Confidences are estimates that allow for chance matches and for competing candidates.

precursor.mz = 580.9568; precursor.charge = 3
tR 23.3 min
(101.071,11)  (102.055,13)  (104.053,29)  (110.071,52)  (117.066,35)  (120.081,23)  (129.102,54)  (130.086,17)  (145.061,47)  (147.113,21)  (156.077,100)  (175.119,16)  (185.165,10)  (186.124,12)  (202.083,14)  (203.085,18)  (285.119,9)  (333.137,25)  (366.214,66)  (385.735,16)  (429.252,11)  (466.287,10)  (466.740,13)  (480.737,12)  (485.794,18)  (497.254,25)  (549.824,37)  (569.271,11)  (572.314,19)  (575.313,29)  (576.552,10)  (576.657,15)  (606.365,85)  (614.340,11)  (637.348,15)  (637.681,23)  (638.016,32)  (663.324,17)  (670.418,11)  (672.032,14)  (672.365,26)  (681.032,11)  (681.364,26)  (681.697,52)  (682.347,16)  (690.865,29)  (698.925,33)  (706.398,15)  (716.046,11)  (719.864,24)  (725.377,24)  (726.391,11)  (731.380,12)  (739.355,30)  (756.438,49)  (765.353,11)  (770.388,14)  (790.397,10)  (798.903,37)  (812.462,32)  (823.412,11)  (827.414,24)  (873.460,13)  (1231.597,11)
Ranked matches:
1. SGGTIRPGFEGGQMPLH	99%
PTMs: none | Theoretical neutral mass: 1739.8413 Da | Bond coverage: 12 of 16 | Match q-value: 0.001 | From protein: Large ribosomal subunit protein uL15 (rplO, B2UQM8) | Protein's organism: Akkermansia muciniphila | Measured neutral mass: 1739.849 Da | Cleavage: one end was not made by the enzyme | Residues the ladder does not order: P7-G8, G11-Q13, P15-L16
Fragment annotation:
156.077  y1
366.214  y3
110.071  H immonium
145.061  b2
798.903  y15^2
117.066  a2
739.355  y7
104.053  M immonium
497.254  y4
827.414  y16^2
719.864  y13^2
120.081  F immonium
572.314  b6
663.324  y12^2
202.083  b3
770.388  y14^2
102.055  E immonium
873.460  b9
101.071  Q immonium
726.391  b8
790.397  y15-17^2
285.119  b4-18

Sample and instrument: Sample origin: Akkermansia muciniphila ATCC BAA-835. Recorded for this sample: strain: MucT (ATCC BAA-835); material: cells; medium: basal medium; treatment: vehicle control; time: 21 h. Peptides were produced with trypsin as the protease. Which instrument and fragmentation? Orbitrap Exploris 480 and HCD.